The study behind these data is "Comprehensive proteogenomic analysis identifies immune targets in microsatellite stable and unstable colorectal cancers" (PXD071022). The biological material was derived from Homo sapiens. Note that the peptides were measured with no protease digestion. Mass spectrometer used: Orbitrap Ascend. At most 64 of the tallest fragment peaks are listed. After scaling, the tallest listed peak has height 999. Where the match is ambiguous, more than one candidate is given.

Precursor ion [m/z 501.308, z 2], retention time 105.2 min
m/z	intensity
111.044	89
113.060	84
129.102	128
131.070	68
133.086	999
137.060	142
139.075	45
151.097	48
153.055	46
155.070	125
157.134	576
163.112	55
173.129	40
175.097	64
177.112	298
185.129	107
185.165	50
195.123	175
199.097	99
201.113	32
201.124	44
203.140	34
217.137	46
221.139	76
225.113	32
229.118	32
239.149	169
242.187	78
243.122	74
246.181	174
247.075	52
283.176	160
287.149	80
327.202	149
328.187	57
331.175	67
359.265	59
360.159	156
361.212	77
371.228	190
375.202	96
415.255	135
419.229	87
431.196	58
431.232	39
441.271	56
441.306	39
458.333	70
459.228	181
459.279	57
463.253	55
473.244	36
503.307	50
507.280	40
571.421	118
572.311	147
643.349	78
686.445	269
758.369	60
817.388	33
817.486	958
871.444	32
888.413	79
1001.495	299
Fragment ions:
ion	m/z
a2+	157.134
b2+	185.129
y2+	246.181
int(DIV)	328.187
y3+	359.265
int(IMD)	360.159
b4+	431.196
int(DIVI)	441.271
y4-NH3+	441.306
y4+	458.333
int(MDIV)	459.228
int(IMDI)	473.244
y5+	571.421
b6+	643.349
y6+	686.445
y7+	817.486
Proposed peptide: AIMDIVIKV
Assignment confidence: high, 99%
Calculated monoisotopic mass: 1000.5991 Da
Cleavages seen: 6 of 8
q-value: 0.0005
Source protein: Eukaryotic translation initiation factor 2-alpha kinase 3 (EIF2AK3, Q9NZJ5)
Protein positions: 304-312
Precursor neutral mass: 1000.601 Da